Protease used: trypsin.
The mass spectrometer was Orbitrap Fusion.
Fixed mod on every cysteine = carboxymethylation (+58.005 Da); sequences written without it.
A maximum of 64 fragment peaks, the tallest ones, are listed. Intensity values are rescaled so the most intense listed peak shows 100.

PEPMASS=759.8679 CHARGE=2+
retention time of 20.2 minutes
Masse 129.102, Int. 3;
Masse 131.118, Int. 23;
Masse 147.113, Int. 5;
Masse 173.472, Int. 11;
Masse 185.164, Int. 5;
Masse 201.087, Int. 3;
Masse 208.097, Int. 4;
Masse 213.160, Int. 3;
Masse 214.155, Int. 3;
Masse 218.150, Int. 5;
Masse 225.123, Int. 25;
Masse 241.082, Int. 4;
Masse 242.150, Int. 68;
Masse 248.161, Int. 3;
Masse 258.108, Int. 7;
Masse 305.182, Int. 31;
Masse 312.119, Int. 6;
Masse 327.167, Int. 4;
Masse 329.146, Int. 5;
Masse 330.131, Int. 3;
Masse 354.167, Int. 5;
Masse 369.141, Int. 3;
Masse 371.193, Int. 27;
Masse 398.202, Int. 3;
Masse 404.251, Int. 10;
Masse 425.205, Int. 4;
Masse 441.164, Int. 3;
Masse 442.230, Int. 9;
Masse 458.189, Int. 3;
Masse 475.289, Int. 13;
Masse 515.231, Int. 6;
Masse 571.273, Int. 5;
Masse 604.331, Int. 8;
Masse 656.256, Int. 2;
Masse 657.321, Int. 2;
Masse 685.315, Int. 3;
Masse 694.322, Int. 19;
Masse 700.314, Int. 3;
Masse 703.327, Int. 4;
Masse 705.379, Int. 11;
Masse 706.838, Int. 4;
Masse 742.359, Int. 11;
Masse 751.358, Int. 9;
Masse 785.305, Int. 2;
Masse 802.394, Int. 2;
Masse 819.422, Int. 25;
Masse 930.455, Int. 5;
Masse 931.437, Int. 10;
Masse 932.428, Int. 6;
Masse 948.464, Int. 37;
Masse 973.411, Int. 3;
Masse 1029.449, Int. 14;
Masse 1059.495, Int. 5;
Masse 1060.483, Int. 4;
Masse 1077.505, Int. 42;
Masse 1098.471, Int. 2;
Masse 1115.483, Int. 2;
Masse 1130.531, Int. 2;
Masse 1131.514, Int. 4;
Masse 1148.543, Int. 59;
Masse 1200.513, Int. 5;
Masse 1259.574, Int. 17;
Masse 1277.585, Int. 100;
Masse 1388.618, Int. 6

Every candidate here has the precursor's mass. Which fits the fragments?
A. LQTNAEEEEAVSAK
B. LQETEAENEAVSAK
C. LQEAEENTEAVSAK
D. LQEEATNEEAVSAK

C

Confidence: firm
Fragment assignments: 129.102 y1-H2O | 147.113 y1 | 201.087 int. EA | 214.155 a2 | 218.150 y2 | 225.123 b2-NH3 | 242.150 b2 | 258.108 int. QE | 305.182 y3 | 312.119 int. EAE-H2O | 329.146 int. QEA | 330.131 int. EAE | 354.167 b3-NH3 | 371.193 b3 | 404.251 y4 | 425.205 b4-NH3 | 442.230 b4 | 458.189 int. QEAE | 475.289 y5 | 571.273 b5 | 604.331 y6 | 694.322 y13-H2O^2+ | 700.314 b6 | 703.327 y13^2+ | 705.379 y7 | 751.358 p-NH3^2+ | 802.394 y8-NH3 | 819.422 y8 | 930.455 y9-H2O | 931.437 y9-NH3 | 948.464 y9 | 1059.495 y10-H2O | 1060.483 y10-NH3 | 1077.505 y10 | 1115.483 b10 | 1130.531 y11-H2O | 1131.514 y11-NH3 | 1148.543 y11 | 1259.574 y12-H2O | 1277.585 y12 | 1388.618 y13-NH3